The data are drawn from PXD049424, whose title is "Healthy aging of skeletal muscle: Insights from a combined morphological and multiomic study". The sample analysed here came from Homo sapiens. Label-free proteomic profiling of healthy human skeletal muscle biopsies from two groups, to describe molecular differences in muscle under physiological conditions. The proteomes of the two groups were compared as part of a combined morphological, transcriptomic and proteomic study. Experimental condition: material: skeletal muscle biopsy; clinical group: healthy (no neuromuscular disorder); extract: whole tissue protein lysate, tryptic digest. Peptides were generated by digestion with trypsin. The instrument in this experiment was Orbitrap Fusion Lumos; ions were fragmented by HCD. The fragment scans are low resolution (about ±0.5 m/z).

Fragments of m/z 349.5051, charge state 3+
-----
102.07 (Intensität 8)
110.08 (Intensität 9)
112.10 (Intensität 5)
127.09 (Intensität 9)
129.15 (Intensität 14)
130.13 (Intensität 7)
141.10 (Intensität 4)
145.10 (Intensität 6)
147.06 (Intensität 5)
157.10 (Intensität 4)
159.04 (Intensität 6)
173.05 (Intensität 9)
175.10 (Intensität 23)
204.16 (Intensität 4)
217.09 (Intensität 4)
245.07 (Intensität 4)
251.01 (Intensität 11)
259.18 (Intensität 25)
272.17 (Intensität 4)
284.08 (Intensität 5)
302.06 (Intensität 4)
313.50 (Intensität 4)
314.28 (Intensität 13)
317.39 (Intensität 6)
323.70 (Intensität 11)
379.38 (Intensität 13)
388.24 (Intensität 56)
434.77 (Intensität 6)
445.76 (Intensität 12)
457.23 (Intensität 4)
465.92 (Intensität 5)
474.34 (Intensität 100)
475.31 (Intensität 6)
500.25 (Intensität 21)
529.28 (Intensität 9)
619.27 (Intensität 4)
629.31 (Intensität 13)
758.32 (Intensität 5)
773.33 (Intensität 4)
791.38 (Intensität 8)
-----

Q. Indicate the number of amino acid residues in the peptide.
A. It has 8 residues.

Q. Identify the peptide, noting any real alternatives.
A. VGDEEWRR (prob. 99%)

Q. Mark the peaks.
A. 129.15 a2, 159.04 imm. W, 175.10 y1, 259.18 y3++ or y5+++, 272.17 b3, 314.28 y2-NH3, 323.70 y4++, 379.38 y5-H2O++, 388.24 y5++, 445.76 y6++, 474.34 y7++, 500.25 y3-NH3, 629.31 y4-NH3, 758.32 y5-NH3

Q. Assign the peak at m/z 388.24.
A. The m/z 388.24 peak is y5++, meaning the last 5 residues (EEWRR), charge 2+.